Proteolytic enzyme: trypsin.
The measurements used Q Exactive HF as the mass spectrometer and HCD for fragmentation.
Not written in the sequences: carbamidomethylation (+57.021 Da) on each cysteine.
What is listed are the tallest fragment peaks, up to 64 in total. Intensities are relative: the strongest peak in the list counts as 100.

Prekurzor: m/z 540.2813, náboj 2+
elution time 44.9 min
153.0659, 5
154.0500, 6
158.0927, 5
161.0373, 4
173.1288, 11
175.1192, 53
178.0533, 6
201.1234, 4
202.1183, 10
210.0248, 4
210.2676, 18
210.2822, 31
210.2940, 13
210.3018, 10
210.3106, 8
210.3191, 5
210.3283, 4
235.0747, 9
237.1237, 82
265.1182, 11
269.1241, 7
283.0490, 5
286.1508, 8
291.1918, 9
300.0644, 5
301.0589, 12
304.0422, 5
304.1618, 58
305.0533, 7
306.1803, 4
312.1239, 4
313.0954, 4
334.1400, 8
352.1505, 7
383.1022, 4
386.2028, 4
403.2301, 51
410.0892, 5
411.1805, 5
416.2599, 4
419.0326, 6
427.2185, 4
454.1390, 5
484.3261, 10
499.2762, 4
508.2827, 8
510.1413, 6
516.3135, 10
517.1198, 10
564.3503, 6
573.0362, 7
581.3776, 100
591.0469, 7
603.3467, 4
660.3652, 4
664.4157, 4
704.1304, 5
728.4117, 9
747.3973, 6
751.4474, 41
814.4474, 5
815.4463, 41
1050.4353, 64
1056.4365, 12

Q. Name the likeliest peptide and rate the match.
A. TYSM(ox)PPIVR - near certain

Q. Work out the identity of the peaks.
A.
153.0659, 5 [unassigned]
154.0500, 6 [unassigned]
158.0927, 5 [y(1)-NH3]
161.0373, 4 [unassigned]
173.1288, 11 [unassigned]
175.1192, 53 [y(1)]
178.0533, 6 [unassigned]
201.1234, 4 [unassigned]
202.1183, 10 [unassigned]
210.0248, 4 [unassigned]
210.2676, 18 [unassigned]
210.2822, 31 [unassigned]
210.2940, 13 [unassigned]
210.3018, 10 [unassigned]
210.3106, 8 [unassigned]
210.3191, 5 [unassigned]
210.3283, 4 [unassigned]
235.0747, 9 [unassigned]
237.1237, 82 [a(2)]
265.1182, 11 [b(2)]
269.1241, 7 [unassigned]
283.0490, 5 [unassigned]
286.1508, 8 [unassigned]
291.1918, 9 [y(5)(2+)]
300.0644, 5 [unassigned]
301.0589, 12 [unassigned]
304.0422, 5 [unassigned]
304.1618, 58 [unassigned]
305.0533, 7 [unassigned]
306.1803, 4 [unassigned]
312.1239, 4 [unassigned]
313.0954, 4 [unassigned]
334.1400, 8 [b(3)-H2O]
352.1505, 7 [b(3)]
383.1022, 4 [unassigned]
386.2028, 4 [unassigned]
403.2301, 51 [unassigned]
410.0892, 5 [unassigned]
411.1805, 5 [unassigned]
416.2599, 4 [unassigned]
419.0326, 6 [unassigned]
427.2185, 4 [unassigned]
454.1390, 5 [unassigned]
484.3261, 10 [y(4)]
499.2762, 4 [unassigned]
508.2827, 8 [parent-CH4SO(2+)]
510.1413, 6 [unassigned]
516.3135, 10 [unassigned]
517.1198, 10 [unassigned]
564.3503, 6 [y(5)-NH3]
573.0362, 7 [unassigned]
581.3776, 100 [y(5)]
591.0469, 7 [unassigned]
603.3467, 4 [unassigned]
660.3652, 4 [unassigned]
664.4157, 4 [y(6)-CH4SO]
704.1304, 5 [unassigned]
728.4117, 9 [y(6)]
747.3973, 6 [unassigned]
751.4474, 41 [y(7)-CH4SO]
814.4474, 5 [unassigned]
815.4463, 41 [y(7)]
1050.4353, 64 [unassigned]
1056.4365, 12 [unassigned]

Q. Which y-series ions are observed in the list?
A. y1, y4, y5, y6 and y7.

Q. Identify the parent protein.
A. Alpha-1-antitrypsin 1-4 (Serpina1d, Q00897), residues 376 to 384.